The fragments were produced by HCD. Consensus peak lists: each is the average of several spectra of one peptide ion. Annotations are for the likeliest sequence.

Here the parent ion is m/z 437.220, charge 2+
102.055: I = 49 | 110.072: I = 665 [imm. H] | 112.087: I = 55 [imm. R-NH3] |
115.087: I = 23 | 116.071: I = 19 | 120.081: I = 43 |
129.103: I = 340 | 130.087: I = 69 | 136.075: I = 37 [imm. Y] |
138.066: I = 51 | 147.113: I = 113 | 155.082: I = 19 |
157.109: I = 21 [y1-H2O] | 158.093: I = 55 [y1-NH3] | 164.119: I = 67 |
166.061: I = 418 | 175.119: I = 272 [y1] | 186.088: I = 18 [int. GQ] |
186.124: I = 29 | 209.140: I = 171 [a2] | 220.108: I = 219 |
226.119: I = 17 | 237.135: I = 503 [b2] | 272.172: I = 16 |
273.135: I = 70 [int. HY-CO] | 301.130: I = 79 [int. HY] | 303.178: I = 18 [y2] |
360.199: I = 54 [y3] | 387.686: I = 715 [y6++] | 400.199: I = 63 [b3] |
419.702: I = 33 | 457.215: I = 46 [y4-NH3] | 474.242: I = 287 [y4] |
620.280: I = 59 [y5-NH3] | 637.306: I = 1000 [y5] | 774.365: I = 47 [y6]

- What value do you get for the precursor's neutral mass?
  872.425 Da; that is (m/z − 1.00728) times 2.

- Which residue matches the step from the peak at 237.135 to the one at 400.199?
  Peak-to-peak difference 163.064; matches tyrosine (Y), residue mass 163.063.

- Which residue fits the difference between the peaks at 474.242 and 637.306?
  Spacing 163.064 -> tyrosine (Y), residue mass 163.063.

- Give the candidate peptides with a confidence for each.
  {"VHYNGQR": "99%"}

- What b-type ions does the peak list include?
  b2 and b3.